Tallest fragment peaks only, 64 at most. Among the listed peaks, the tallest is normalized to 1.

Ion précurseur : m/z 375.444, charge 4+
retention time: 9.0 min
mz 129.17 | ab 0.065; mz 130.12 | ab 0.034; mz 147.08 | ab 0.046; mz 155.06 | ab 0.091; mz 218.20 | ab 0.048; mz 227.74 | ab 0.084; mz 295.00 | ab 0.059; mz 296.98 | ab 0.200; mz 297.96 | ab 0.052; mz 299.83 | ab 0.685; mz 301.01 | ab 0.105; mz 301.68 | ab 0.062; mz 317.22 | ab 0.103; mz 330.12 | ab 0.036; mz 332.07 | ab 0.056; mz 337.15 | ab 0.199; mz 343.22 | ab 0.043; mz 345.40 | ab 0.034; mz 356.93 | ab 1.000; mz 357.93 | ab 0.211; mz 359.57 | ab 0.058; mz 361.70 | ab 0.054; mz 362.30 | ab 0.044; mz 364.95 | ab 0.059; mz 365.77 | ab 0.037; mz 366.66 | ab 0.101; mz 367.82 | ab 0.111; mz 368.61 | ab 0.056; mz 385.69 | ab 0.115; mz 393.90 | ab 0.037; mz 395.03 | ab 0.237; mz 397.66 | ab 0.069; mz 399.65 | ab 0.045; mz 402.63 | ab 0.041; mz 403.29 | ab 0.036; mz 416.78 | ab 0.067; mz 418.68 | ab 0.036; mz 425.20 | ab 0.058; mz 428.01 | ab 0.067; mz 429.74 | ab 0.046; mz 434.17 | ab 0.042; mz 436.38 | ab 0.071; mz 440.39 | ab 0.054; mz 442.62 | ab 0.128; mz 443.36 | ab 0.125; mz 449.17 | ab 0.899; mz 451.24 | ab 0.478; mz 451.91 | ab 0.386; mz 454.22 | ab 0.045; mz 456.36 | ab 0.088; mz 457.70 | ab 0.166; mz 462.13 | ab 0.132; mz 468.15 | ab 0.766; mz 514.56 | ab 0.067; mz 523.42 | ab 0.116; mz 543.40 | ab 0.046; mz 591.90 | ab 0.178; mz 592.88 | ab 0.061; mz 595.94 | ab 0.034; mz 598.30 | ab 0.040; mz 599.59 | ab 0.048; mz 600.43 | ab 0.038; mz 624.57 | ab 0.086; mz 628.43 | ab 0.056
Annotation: 147.08: y1, 218.20: y2, 317.22: y3, 454.22: y4, 227.74: y4 2+, 598.30: y6, 356.93: y7 2+, 624.57: y12 2+, 468.15: y14 3+, 155.06: b2, 451.24: b9 2+, 523.42: b11 2+, 591.90: b12 2+, 395.03: b12 3+, 299.83: y6 2+ or y9 3+, 449.17: y9 2+ or y13 3+
Best hit: PGPGHRSPDSGHVAK
Match confidence: confident, 99%
Molecular formula: C63H99N23O20
Share of listed intensity explained: 56%
Neutral mass: 1497.747 Da

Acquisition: The sample: run type: standard; material: synthetic tryptic peptide pool. Instrument: Orbitrap Fusion ETD (fragmentation by CID). The fragment scans are low resolution (about ±0.5 m/z). Source: synthetic peptides.